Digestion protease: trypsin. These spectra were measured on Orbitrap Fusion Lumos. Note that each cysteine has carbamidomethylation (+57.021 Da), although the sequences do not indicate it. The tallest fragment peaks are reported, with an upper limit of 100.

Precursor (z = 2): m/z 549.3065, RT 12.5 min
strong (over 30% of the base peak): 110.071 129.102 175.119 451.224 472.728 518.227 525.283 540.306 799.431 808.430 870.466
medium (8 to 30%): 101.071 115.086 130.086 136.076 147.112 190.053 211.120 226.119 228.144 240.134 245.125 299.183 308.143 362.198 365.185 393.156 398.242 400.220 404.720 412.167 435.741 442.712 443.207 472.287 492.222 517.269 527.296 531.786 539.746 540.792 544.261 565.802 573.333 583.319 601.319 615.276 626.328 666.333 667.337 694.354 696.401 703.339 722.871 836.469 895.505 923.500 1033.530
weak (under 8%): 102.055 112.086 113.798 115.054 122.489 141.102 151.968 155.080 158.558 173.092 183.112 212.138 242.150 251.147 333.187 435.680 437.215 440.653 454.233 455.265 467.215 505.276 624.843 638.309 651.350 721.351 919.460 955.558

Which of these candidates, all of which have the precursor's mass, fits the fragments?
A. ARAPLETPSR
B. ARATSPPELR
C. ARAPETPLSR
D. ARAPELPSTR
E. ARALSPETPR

(C)
Totals of matched b and y ions: 9 for A, 8 for B, 14 for C, 10 for D and 8 for E.

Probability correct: 99%
Assignments: 102.055 is imm. E, 112.086 is imm. R-NH3, 175.119 is y1+, 211.120 is b2-NH3+, 228.144 is b2+, 245.125 is y2-NH3+, 299.183 is b3+, 362.198 is b7++, 400.220 is y7++, 435.741 is y8++, 455.265 is y4-NH3+, 472.287 is y4+, 505.276 is y9-NH3++, 525.283 is b5+, 540.306 is precursor-H2O++, 540.792 is precursor-NH3++, 573.333 is y5+, 626.328 is b6+, 799.431 is y7+, 836.469 is b8+, 870.466 is y8+, 895.505 is a9+, 923.500 is b9+